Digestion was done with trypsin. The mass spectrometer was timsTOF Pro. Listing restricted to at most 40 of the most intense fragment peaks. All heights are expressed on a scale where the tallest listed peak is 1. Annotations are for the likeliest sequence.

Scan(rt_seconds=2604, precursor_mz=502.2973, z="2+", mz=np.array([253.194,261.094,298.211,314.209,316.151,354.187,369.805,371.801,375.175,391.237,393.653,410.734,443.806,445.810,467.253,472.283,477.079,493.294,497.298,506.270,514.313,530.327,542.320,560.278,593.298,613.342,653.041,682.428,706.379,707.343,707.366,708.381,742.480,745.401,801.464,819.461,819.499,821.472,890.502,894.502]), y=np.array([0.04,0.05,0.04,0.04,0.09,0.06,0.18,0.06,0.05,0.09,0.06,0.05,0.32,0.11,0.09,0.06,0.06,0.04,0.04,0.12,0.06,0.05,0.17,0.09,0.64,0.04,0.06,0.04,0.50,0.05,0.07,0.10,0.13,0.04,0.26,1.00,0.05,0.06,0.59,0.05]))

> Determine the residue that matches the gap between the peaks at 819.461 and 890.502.
With a residue mass of 71.037, alanine (A) matches the gap of 71.041.

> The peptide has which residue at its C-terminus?
Lysine (K)

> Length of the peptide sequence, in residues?
Number of residues: 9.

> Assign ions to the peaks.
{"y3 +LMK": 391.24, "y4 +D": 506.27, "y5 +S": 593.30, "y6 +L": 706.38, "y7 +L": 819.46, "y8 +A": 890.50, "b3 +LAL": 298.21, "y7-18": 801.46, "parent-18^2": 493.29, "internal-LLS": 314.21, "internal-LSD": 316.15}

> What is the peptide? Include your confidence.
LALLSDLMK (99%)